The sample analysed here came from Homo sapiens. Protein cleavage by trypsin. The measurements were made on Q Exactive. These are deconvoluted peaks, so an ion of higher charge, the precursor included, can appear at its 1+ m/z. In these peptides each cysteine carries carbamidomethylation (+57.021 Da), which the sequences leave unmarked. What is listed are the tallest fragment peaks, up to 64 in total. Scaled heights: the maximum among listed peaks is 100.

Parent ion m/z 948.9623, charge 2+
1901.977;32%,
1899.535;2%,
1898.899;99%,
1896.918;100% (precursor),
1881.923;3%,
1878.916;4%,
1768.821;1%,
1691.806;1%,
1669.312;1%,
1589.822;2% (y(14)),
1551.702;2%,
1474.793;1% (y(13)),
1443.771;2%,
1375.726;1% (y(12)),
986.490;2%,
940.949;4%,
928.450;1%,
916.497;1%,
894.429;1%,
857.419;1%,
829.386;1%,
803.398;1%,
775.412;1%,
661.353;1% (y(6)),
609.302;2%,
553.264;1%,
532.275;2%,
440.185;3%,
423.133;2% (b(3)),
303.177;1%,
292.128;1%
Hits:
1) CFDVKDVQMLQDAISK (prob. 90%)
Modifications: only the fixed ones; Formula: C81H133N21O27S2; Monoisotopic mass: 1895.9121 Da; Intensity explained: 38%; Source protein: Hsp90 co-chaperone Cdc37 (CDC37, Q16543); Location: 308-323; Protein's organism: Homo sapiens; Order not shown by the fragments: C1-F2, K5-L10, Q11-K16